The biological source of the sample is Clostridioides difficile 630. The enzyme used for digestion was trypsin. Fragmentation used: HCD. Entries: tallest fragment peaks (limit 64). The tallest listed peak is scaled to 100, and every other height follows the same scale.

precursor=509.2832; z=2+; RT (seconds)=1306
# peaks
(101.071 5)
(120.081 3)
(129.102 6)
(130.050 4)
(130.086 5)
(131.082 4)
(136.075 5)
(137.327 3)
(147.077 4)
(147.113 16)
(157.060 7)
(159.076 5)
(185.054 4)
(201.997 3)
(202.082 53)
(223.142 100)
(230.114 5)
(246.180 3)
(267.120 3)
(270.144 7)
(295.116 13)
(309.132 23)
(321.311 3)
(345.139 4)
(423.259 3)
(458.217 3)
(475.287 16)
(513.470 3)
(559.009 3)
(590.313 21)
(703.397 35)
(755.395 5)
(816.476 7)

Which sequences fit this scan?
{"SNILDTQVK": 0.99}

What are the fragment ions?
m/z 147.11: y1
m/z 246.18: y2
m/z 475.29: y4
m/z 590.31: y5
m/z 703.40: y6
m/z 816.48: y7
m/z 202.08: b2
m/z 129.10: y1-H2O
m/z 130.09: y1-NH3
m/z 185.05: b2-NH3
m/z 230.11: int TQ
m/z 345.14: int DTQ
m/z 101.07: Imm-Q

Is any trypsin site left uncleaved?
No, none.

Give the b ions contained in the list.
b2.

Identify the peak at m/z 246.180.
m/z 246.180 is due to y2, that is, the last 2 residues (VK), charge 1+.